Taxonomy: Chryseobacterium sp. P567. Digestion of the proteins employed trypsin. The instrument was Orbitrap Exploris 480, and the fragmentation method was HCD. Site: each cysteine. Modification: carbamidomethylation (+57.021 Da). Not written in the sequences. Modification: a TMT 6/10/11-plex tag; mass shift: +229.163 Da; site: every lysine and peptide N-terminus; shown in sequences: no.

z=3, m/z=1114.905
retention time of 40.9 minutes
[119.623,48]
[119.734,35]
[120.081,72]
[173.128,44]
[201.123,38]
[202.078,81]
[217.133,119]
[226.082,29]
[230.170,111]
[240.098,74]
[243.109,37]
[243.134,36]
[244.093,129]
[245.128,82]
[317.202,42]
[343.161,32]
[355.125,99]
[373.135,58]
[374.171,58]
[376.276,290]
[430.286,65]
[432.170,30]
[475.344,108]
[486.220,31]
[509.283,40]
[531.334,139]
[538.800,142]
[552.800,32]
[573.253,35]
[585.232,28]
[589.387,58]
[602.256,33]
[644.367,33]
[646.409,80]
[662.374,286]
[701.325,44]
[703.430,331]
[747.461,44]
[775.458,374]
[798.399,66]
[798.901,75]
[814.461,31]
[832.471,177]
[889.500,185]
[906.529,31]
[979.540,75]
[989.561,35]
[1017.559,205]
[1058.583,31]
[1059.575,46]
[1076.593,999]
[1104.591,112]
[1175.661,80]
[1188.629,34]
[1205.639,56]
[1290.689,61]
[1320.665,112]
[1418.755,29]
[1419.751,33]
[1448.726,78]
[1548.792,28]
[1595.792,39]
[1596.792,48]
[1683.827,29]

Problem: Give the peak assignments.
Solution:
m/z 120.08: F immonium
m/z 173.13: internal SL-CO
m/z 201.12: internal SL
m/z 217.13: internal PF-CO
m/z 230.17: cleaved tag
m/z 243.11: internal NQ
m/z 243.13: internal LE
m/z 244.09: internal DQ
m/z 245.13: internal PF
m/z 317.20: b1
m/z 343.16: internal QDV
m/z 355.13: internal EQD-H2O
m/z 373.14: internal EQD
m/z 374.17: internal PFE
m/z 376.28: y1
m/z 430.29: b2
m/z 432.17: internal QSTD
m/z 475.34: y2
m/z 486.22: internal LEQD
m/z 531.33: b3
m/z 538.80: y8^2
m/z 589.39: y3
m/z 602.26: internal PFEGGN
m/z 644.37: b4-H2O
m/z 646.41: y4
m/z 662.37: b4
m/z 703.43: y5
m/z 747.46: a5
m/z 775.46: b5
m/z 814.46: y6-H2O
m/z 832.47: y6
m/z 889.50: b6
m/z 979.54: y7
m/z 989.56: a7
m/z 1017.56: b7
m/z 1058.58: y8-H2O
m/z 1059.58: y8-NH3
m/z 1076.59: y8
m/z 1104.59: b8
m/z 1175.66: y9
m/z 1205.64: b9
m/z 1290.69: y10
m/z 1320.67: b10
m/z 1418.76: y11
m/z 1419.75: y11 13C
m/z 1448.73: b11
m/z 1595.79: b12
m/z 1596.79: b12 13C

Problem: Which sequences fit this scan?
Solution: SLTMINQSTDQFSLEQDVPFEGGNVK
Confidence: almost certain, 99%

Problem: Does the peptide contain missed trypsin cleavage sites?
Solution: It has none.

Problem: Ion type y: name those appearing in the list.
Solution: y1, y2, y3, y4, y5, y6, y7, y8, y9, y10 and y11.

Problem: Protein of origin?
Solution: Uncharacterized protein (EU348_16825, A0A411DQW5, Chryseobacterium indologenes), residues 127 to 152.